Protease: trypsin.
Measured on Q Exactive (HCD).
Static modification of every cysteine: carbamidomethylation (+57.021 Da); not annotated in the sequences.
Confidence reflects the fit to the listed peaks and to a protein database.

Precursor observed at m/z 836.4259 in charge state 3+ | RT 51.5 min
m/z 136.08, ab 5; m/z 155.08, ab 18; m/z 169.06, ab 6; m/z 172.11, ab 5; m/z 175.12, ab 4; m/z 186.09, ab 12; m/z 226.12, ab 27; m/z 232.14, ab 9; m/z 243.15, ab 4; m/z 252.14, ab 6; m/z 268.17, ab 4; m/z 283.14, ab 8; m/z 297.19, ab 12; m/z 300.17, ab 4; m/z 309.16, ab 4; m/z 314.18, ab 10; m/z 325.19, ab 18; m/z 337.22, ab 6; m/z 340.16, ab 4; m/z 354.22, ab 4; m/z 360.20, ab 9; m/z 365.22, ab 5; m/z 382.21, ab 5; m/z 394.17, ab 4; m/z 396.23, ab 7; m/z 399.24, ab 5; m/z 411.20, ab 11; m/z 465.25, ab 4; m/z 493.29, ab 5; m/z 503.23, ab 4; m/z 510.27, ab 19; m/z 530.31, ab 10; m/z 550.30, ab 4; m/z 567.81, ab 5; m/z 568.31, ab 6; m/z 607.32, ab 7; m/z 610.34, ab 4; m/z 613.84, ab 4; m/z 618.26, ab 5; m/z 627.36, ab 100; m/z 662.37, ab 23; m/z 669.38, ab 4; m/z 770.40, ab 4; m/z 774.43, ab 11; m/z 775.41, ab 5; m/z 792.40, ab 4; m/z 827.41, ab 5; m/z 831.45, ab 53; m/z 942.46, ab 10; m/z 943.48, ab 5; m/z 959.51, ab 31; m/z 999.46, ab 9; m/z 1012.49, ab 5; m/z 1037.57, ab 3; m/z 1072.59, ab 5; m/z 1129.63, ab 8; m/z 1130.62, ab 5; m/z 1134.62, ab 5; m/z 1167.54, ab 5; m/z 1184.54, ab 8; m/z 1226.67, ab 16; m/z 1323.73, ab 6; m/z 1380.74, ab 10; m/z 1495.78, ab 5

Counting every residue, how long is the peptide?
A total of 26 residues.

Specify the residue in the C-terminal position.
Arginine [R].

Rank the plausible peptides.
GQPGAVGPQGYN[Deamidated]GPPGLQGFPGLQGR - 0.98

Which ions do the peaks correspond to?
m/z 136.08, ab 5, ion imm Y; m/z 155.08, ab 18, ion int. PG; m/z 169.06, ab 6, ion b2-NH3; m/z 172.11, ab 5, ion ?; m/z 175.12, ab 4, ion y1; m/z 186.09, ab 12, ion b2; m/z 226.12, ab 27, ion int. QP; m/z 232.14, ab 9, ion y2; m/z 243.15, ab 4, ion ?; m/z 252.14, ab 6, ion int. GPP; m/z 268.17, ab 4, ion int. PGL; m/z 283.14, ab 8, ion b3; m/z 297.19, ab 12, ion ?; m/z 300.17, ab 4, ion ?; m/z 309.16, ab 4, ion int. GPPG; m/z 314.18, ab 10, ion y6 2+; m/z 325.19, ab 18, ion int. PGAV; m/z 337.22, ab 6, ion ?; m/z 340.16, ab 4, ion b4; m/z 354.22, ab 4, ion ?; m/z 360.20, ab 9, ion y3; m/z 365.22, ab 5, ion int. PPGL; m/z 382.21, ab 5, ion int. VGPQ; m/z 394.17, ab 4, ion b5-NH3; m/z 396.23, ab 7, ion int. PGLQ; m/z 399.24, ab 5, ion ?; m/z 411.20, ab 11, ion b5; m/z 465.25, ab 4, ion ?; m/z 493.29, ab 5, ion ?; m/z 503.23, ab 4, ion ?; m/z 510.27, ab 19, ion b6; m/z 530.31, ab 10, ion y5; m/z 550.30, ab 4, ion ?; m/z 567.81, ab 5, ion ?; m/z 568.31, ab 6, ion ?; m/z 607.32, ab 7, ion ?; m/z 610.34, ab 4, ion y6-NH3; m/z 613.84, ab 4, ion y12 2+; m/z 618.26, ab 5, ion int. PQGYN[Deamidated]G; m/z 627.36, ab 100, ion y6; m/z 662.37, ab 23, ion y13 2+; m/z 669.38, ab 4, ion ?; m/z 770.40, ab 4, ion ?; m/z 774.43, ab 11, ion y7; m/z 775.41, ab 5, ion ?; m/z 792.40, ab 4, ion b9; m/z 827.41, ab 5, ion ?; m/z 831.45, ab 53, ion y8; m/z 942.46, ab 10, ion ?; m/z 943.48, ab 5, ion ?; m/z 959.51, ab 31, ion y9; m/z 999.46, ab 9, ion ?; m/z 1012.49, ab 5, ion b11; m/z 1037.57, ab 3, ion ?; m/z 1072.59, ab 5, ion y10; m/z 1129.63, ab 8, ion ?; m/z 1130.62, ab 5, ion ?; m/z 1134.62, ab 5, ion ?; m/z 1167.54, ab 5, ion ?; m/z 1184.54, ab 8, ion b13; m/z 1226.67, ab 16, ion y12; m/z 1323.73, ab 6, ion y13; m/z 1380.74, ab 10, ion y14; m/z 1495.78, ab 5, ion y15

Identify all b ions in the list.
b2, b3, b4, b5, b6, b9, b11 and b13.